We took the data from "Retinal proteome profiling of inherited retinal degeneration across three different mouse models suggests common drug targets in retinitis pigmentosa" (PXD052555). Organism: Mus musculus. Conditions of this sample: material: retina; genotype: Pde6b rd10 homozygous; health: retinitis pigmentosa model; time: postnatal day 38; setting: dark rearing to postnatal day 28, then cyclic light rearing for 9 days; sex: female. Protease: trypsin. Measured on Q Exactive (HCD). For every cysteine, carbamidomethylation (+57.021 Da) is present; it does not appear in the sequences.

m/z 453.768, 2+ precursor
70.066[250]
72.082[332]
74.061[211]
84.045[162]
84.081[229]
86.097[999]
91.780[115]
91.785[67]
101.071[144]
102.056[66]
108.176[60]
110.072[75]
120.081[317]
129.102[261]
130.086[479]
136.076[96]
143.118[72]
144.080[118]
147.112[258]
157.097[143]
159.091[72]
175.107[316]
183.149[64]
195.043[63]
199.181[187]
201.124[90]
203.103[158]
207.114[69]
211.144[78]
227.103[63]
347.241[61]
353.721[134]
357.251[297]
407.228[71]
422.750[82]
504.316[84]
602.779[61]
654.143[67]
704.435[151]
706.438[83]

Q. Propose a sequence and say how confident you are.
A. TTSLFPIK [0.98]

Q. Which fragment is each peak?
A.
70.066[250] Imm-P
72.082[332] ?
74.061[211] a1
84.045[162] ?
84.081[229] Imm-K-NH3
86.097[999] Imm-L/I
91.780[115] ?
91.785[67] ?
101.071[144] ?
102.056[66] ?
108.176[60] ?
110.072[75] ?
120.081[317] Imm-F
129.102[261] y1-H2O
130.086[479] y1-NH3
136.076[96] ?
143.118[72] ?
144.080[118] ?
147.112[258] y1
157.097[143] ?
159.091[72] ?
175.107[316] a2
183.149[64] PI-CO internal
195.043[63] ?
199.181[187] ?
201.124[90] SL internal
203.103[158] b2
207.114[69] ?
211.144[78] PI internal
227.103[63] ?
347.241[61] ?
353.721[134] ?
357.251[297] y3
407.228[71] ?
422.750[82] ?
504.316[84] y4
602.779[61] ?
654.143[67] ?
704.435[151] y6
706.438[83] ?

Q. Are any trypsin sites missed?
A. None present.

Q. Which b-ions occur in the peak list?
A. b2.

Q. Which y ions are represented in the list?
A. y1, y3, y4 and y6.